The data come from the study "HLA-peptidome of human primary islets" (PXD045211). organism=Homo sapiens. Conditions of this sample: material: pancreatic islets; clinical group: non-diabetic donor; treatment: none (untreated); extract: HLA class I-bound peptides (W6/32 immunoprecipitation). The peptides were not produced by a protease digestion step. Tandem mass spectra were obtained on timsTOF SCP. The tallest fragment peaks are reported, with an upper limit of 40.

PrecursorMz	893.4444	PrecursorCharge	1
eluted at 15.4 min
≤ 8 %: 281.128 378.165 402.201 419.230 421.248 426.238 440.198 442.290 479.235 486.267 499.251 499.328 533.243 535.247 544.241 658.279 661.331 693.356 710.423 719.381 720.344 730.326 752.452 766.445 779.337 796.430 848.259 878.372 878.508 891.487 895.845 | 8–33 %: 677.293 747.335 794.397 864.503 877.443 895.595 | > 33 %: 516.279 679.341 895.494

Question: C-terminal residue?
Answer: Lysine, i.e. K.

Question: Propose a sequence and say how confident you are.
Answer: VDYPNSAK 0.99

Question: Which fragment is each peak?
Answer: y5 516.28 | y6 679.34 | b7 747.34 | y7 794.40 | y4 419.23 | b3 378.17 | y6-H2O 661.33 | b7-NH3 730.33 | b6-H2O 658.28 | y4-NH3 402.20 | y5-NH3 499.25

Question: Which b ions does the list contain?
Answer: b3 and b7.

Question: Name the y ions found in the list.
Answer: y4, y5, y6 and y7.

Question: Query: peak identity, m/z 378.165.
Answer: The peak at m/z 378.165 is b3: the first 3 residues (VDY), charge 1+.

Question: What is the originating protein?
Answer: 18S rRNA (guanine-N(7))-methyltransferase (BUD23, O43709), residues 189 to 196.